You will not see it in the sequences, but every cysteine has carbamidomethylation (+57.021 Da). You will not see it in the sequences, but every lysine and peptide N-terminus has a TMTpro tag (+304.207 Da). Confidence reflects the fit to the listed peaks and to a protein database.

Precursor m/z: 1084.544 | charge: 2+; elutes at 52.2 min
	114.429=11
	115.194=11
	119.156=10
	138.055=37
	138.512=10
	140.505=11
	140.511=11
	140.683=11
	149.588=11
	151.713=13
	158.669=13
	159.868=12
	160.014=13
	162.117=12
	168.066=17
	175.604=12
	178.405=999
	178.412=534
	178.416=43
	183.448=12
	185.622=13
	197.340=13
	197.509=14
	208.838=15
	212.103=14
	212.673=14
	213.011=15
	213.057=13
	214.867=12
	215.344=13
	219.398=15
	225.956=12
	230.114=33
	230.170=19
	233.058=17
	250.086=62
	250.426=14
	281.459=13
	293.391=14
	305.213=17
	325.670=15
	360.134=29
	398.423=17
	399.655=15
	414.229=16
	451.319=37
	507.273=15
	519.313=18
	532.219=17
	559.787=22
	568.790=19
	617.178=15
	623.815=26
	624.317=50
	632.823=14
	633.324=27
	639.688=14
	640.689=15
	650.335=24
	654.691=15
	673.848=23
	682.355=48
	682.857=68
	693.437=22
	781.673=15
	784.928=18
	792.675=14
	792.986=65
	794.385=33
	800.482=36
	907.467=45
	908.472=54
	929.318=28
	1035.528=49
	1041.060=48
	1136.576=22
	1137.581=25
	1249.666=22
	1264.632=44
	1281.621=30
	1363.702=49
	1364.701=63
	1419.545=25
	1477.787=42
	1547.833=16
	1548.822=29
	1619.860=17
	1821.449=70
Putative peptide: TEDSGLQTQVIAAATQCA
Reliability: high
Elemental formula: C83[13C]7H151N23[15N]2O34S
Calculated monoisotopic mass: 2167.0752 Da
Source protein: Talin-1 (TLN1, Q9Y490)
Precursor neutral mass: 2167.073 Da
Specificity: one end was not made by the enzyme
Annotation: 250.086: y(2), 305.213: intact tag, 360.134: y(3)-18, 532.219: y(5)-18, 650.335: b(3), 794.385: b(5), 907.467: b(6), 1035.528: b(7), 1136.576: b(8), 1137.581: b(8) iso1, 1264.632: b(9), 1363.702: b(10), 1364.701: b(10) iso1, 1547.833: b(12)

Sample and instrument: The sample originates from Homo sapiens. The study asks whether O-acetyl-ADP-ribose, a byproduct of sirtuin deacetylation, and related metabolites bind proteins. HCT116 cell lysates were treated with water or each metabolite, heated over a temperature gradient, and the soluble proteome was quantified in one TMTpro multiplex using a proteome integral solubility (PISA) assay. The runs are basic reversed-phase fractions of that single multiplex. Recorded for this sample: strain: HCT116; material: cell lysate; extract: soluble fraction after 48-58 °C heat gradient; multiplexed treatments: water control, O-acetyl-ADP-ribose, ADP-ribose, nicotinamide, NAD, AMP (1 mM each). Proteolysis: trypsin. Fragmentation was carried out by HCD, with Orbitrap Fusion Lumos as the instrument.